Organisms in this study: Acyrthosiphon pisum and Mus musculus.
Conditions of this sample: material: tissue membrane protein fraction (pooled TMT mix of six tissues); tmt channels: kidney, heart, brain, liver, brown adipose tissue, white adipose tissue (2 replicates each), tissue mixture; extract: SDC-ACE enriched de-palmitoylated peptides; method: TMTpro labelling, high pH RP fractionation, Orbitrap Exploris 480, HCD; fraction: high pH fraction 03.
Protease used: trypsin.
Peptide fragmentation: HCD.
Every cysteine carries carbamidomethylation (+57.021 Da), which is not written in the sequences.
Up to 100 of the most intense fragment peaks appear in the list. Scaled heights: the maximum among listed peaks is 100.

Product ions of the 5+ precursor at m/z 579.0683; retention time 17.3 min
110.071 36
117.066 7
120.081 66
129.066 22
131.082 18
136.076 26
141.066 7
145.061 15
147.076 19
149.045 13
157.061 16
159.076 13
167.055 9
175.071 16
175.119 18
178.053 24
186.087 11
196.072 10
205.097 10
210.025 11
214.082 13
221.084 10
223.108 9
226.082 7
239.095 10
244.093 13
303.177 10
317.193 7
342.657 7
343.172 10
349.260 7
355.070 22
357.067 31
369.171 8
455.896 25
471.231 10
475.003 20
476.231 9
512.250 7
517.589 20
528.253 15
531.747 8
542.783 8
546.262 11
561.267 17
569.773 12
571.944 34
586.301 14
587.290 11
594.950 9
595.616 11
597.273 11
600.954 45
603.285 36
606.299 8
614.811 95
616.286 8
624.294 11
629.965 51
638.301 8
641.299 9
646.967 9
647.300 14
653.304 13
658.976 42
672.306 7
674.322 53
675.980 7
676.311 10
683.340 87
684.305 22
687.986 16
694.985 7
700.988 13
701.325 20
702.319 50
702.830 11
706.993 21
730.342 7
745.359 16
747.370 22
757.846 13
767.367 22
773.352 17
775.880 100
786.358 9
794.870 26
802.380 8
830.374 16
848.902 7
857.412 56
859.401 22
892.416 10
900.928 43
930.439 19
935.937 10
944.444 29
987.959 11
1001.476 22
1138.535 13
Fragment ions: {"775.880": "y15^2", "614.811": "y12^2", "683.340": "y13^2", "857.412": "y16^2", "674.322": "a7", "629.965": "y18^3", "702.319": "b7", "600.954": "y17^3", "900.928": "y17^2", "658.976": "y19^3", "110.071": "H immonium", "571.944": "y16^3", "944.444": "y18^2", "136.076": "Y immonium", "455.896": "y13^3", "129.066": "int AG", "684.305": "b7-18", "747.370": "y14^2", "706.993": "y21^3", "517.589": "y15^3", "147.076": "int SS-28", "175.119": "y1", "773.352": "b8", "687.986": "y20^3", "830.374": "b9", "175.071": "int SS", "157.061": "int SS-18", "745.359": "a8", "145.061": "int GS", "528.253": "b5", "586.301": "y11^2", "159.076": "a2", "186.087": "int QG", "987.959": "y19^2", "597.273": "b6-18", "343.172": "b3", "471.231": "b4", "935.937": "y18-17^2", "892.416": "y17-17^2", "802.380": "a9", "606.299": "y12-17^2", "542.783": "y10^2", "848.902": "y16-17^2", "342.657": "b7-18^2", "117.066": "int GS-28"}
Match: GERQGSSAGSSSSYGQHGSGSRQSLGHSR - 99%
Modifications: none
Chemical formula: C112H179N45O46
Matched intensity: 61%
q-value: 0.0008
Taxon: Homo sapiens
Order taken from the database: G1-R3, G20-S28